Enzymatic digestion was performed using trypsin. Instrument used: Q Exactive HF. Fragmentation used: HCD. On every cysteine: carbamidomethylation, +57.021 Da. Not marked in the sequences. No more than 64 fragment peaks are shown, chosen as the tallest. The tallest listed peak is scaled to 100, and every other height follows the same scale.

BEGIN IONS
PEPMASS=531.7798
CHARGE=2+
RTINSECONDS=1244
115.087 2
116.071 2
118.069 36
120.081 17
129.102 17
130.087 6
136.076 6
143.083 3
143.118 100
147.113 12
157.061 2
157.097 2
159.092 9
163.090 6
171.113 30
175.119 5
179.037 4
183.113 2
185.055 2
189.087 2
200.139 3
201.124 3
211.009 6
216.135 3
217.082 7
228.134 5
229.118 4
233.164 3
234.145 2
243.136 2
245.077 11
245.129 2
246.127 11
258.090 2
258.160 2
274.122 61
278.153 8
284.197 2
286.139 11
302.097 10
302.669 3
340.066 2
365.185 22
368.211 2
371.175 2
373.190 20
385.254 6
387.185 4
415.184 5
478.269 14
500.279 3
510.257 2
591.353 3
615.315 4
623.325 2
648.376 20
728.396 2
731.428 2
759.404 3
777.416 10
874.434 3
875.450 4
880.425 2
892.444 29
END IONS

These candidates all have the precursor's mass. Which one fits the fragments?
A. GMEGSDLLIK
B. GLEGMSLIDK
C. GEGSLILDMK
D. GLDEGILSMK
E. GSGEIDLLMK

Option D: GLDEGILSMK.

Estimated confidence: 99%
Ions assigned: y1-18 (129.10), y1-17 (130.09), a2 (143.12), y1 (147.11), b2 (171.11), LS-18 internal (183.11), LS internal (201.12), DE-28 internal (217.08), LD internal (229.12), DE internal (245.08), y2 (278.15), GIL internal (284.20), b3 (286.14), DEG internal (302.10), y3 (365.19), a4 (387.19), b4 (415.18), y4 (478.27), y5 (591.35), y6 (648.38), y7-18 (759.40), y7 (777.42), y8-18 (874.43), y8 (892.44)